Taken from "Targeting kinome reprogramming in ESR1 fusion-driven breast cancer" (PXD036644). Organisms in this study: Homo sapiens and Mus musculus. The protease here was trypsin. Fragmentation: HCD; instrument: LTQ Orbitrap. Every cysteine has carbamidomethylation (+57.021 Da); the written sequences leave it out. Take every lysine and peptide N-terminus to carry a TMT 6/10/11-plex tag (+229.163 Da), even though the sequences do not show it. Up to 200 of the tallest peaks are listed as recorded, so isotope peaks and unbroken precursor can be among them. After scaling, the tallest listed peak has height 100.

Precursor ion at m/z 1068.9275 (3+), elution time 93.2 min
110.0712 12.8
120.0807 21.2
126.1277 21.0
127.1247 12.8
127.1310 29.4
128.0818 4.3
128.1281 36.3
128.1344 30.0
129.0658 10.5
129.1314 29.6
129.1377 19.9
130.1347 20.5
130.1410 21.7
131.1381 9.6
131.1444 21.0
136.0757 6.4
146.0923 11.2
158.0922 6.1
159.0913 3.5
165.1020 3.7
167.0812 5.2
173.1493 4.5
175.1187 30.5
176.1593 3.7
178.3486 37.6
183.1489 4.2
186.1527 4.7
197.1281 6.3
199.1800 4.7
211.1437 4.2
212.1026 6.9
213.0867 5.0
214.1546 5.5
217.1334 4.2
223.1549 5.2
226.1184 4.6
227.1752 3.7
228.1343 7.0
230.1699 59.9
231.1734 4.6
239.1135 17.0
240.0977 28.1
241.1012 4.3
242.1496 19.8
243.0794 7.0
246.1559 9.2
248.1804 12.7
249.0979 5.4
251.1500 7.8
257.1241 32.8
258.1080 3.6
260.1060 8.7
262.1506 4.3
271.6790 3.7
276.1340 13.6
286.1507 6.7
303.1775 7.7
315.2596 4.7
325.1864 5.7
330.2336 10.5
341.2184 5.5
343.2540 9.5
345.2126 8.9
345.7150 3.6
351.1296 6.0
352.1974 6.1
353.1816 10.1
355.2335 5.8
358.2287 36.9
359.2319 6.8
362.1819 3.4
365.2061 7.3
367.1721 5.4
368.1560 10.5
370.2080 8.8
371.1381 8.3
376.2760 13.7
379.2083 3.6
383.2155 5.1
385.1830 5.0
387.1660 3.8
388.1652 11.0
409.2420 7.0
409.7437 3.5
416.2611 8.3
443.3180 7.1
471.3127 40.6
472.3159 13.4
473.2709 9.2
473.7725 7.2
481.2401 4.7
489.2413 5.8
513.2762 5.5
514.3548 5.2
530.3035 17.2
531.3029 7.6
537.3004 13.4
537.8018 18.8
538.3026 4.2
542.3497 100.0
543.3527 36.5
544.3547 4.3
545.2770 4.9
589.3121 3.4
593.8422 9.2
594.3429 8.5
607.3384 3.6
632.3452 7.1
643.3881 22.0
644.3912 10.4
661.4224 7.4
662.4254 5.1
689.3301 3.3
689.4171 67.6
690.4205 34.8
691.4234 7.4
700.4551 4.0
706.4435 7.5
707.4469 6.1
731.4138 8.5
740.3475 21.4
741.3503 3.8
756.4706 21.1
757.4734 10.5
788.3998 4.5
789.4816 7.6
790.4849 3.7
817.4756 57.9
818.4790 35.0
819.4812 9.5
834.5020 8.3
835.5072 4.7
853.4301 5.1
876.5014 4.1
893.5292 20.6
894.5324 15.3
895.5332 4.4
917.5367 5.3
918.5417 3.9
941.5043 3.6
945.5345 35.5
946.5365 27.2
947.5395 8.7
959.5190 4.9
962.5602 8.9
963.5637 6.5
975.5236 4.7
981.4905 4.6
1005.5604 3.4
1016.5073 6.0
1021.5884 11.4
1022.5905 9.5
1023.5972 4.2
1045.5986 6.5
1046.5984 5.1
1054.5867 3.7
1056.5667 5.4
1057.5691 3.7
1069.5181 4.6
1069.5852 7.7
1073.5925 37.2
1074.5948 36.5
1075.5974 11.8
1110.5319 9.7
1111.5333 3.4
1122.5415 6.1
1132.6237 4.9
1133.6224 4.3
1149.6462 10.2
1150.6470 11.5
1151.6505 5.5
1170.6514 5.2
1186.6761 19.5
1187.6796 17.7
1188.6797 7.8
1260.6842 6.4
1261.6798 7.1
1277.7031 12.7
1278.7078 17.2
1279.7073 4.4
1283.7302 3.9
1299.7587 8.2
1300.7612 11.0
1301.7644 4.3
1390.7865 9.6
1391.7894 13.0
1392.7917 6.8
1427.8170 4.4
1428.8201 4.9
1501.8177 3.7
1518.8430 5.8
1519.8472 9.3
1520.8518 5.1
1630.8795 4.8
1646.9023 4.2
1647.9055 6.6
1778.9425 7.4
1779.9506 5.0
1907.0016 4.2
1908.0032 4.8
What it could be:
1. QLAFQQQLLQMQQLQQQHLLNLQR (confidence 0.99)
PTMs: only the fixed ones
Formula: C138[13C]4H235N42[15N]O39S
Calculated mass: 3203.7553 Da
Bond coverage: 23 of 23
Measured neutral mass: 3203.761 Da
Fragment matches: 175.1187 -> y(1), 303.1775 -> y(2), 416.2611 -> y(3), 530.3035 -> y(4), 643.3881 -> y(5), 756.4706 -> y(6), 893.5292 -> y(7), 1021.5884 -> y(8), 1149.6462 -> y(9), 1277.7031 -> y(10), 1390.7865 -> y(11), 1518.8430 -> y(12), 1646.9023 -> y(13), 358.2287 -> b(1), 471.3127 -> b(2), 542.3497 -> b(3), 689.4171 -> b(4), 817.4756 -> b(5), 945.5345 -> b(6), 1073.5925 -> b(7), 1186.6761 -> b(8), 1299.7587 -> b(9), 1427.8170 -> b(10), 158.0922 -> y(1)-NH3, 286.1507 -> y(2)-NH3, 513.2762 -> y(4)-NH3, 876.5014 -> y(7)-NH3, 1132.6237 -> y(9)-NH3, 1260.6842 -> y(10)-NH3, 1501.8177 -> y(12)-NH3, 1056.5667 -> b(7)-NH3, 330.2336 -> a(1), 443.3180 -> a(2), 514.3548 -> a(3), 661.4224 -> a(4), 789.4816 -> a(5), 917.5367 -> a(6), 1045.5986 -> a(7), 199.1800 -> int. LL-CO, 214.1546 -> int. QL-CO, 223.1549 -> int. HL-CO, 227.1752 -> int. LL, 228.1343 -> int. LN, 242.1496 -> int. QL, 251.1500 -> int. HL, 257.1241 -> int. QQ, 260.1060 -> int. QM, 276.1340 -> int. FQ, 341.2184 -> int. LLN, 355.2335 -> int. QLL, 370.2080 -> int. QQL, 379.2083 -> int. QHL, 385.1830 -> int. QQQ, 388.1652 -> int. QMQ, 110.0712 -> imm(H), 120.0807 -> imm(F), 230.1699 -> whole tag, 126.1277 -> tag reporter, 127.1247 -> tag reporter, 127.1310 -> tag reporter, 128.1281 -> tag reporter, 128.1344 -> tag reporter, 129.1314 -> tag reporter, 129.1377 -> tag reporter, 130.1347 -> tag reporter, 130.1410 -> tag reporter, 131.1381 -> tag reporter, 131.1444 -> tag reporter, 231.1734 -> whole tag+i, 359.2319 -> b(1)+i, 472.3159 -> b(2)+i, 531.3029 -> y(4)+i, 543.3527 -> b(3)+i, 544.3547 -> b(3)+2i, 644.3912 -> y(5)+i, 662.4254 -> a(4)+i, 690.4205 -> b(4)+i, 691.4234 -> b(4)+2i, 757.4734 -> y(6)+i, 790.4849 -> a(5)+i, 818.4790 -> b(5)+i, 819.4812 -> b(5)+2i, 894.5324 -> y(7)+i, 895.5332 -> y(7)+2i, 918.5417 -> a(6)+i, 946.5365 -> b(6)+i, 947.5395 -> b(6)+2i, 1022.5905 -> y(8)+i, 1023.5972 -> y(8)+2i, 1046.5984 -> a(7)+i, 1057.5691 -> b(7)-NH3+i, 1074.5948 -> b(7)+i, 1075.5974 -> b(7)+2i, 1133.6224 -> y(9)-NH3+i, 1150.6470 -> y(9)+i, 1151.6505 -> y(9)+2i, 1187.6796 -> b(8)+i, 1188.6797 -> b(8)+2i, 1261.6798 -> y(10)-NH3+i, 1278.7078 -> y(10)+i, 1279.7073 -> y(10)+2i, 1300.7612 -> b(9)+i, 1301.7644 -> b(9)+2i, 1391.7894 -> y(11)+i, 1392.7917 -> y(11)+2i, 1428.8201 -> b(10)+i, 1519.8472 -> y(12)+i, 1520.8518 -> y(12)+2i, 1647.9055 -> y(13)+i